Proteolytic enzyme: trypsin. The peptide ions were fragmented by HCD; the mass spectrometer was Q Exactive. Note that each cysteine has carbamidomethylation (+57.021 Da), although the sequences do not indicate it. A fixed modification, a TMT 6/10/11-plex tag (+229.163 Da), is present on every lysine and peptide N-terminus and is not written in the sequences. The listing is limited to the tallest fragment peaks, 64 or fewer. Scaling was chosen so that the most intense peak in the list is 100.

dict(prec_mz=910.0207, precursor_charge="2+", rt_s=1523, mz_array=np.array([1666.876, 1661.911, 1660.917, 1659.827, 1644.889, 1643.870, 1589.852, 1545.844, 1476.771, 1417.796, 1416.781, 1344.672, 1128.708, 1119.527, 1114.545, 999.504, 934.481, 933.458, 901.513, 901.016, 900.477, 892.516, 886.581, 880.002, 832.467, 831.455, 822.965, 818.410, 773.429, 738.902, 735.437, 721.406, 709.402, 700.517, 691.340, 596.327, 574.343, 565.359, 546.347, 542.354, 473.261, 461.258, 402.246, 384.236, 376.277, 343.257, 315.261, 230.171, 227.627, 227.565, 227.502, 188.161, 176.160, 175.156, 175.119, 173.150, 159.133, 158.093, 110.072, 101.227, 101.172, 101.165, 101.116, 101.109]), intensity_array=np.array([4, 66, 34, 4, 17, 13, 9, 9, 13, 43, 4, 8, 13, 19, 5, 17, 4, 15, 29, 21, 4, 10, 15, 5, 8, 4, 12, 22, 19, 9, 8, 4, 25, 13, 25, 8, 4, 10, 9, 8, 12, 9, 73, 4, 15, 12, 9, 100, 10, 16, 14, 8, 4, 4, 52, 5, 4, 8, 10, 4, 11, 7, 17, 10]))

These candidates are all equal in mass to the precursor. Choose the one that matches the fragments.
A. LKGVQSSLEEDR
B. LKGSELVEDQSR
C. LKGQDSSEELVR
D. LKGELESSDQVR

Chosen: D (LKGELESSDQVR). Totals of matched b and y ions: 8 for A, 8 for B, 10 for C and 17 for D.

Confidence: 0.99
Peak assignments:
158.093  y1-NH3+
175.119  y1+
230.171  cleaved tag
315.261  a1+
343.257  b1+
384.236  y3-H2O+
402.246  y3+
691.340  y6+
700.517  b2+
709.402  b9++
738.902  y11++
773.429  b10++
822.965  b11++
886.581  b4+
901.016  p-H2O++
901.513  p-NH3++
933.458  y8+
1119.527  y10+
1128.708  b6+
1417.796  b9+
1476.771  y11+
1545.844  b10+
1644.889  b11+